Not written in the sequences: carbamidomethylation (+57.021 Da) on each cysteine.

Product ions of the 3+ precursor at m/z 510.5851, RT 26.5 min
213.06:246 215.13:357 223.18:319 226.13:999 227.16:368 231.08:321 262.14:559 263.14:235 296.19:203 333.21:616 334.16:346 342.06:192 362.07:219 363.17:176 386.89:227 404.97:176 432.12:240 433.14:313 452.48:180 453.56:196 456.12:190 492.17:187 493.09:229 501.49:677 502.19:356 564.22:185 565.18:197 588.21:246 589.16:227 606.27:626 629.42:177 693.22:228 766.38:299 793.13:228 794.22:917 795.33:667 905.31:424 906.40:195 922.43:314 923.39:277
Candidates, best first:
* ELASYTVCPPHQK (90%)
Modifications: only the fixed ones; Formula: C67H104N18O21S; Theoretical neutral mass: 1528.7344 Da; Precursor error: -0.6 ppm; Explained intensity: 25%; Source protein: Bifunctional cytochrome P450/NADPH--P450 reductase 2 (cypB, O08336); Taxon: Bacillus subtilis; Observed mass: 1528.733 Da
Ion assignments: 606.27 y5 | 766.38 y6 | 433.14 y7²⁺ | 565.18 y9²⁺ | 564.22 b5 | 333.21 b6²⁺ | 492.17 y4-NH3 | 296.19 b3-H2O | 502.19 b9-H2O²⁺ | 215.13 a2

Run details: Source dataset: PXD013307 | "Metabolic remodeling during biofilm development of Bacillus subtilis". Organism of origin: Bacillus subtilis subsp. subtilis NCIB 3610 = ATCC 6051 = DSM 10. The sample: strain: NCIB 3610; material: pellicle biofilm cells; time: 28 h. The digesting enzyme was trypsin. Spectra were acquired by HCD fragmentation. Fragments were measured at unit resolution, so match them within 0.5 m/z.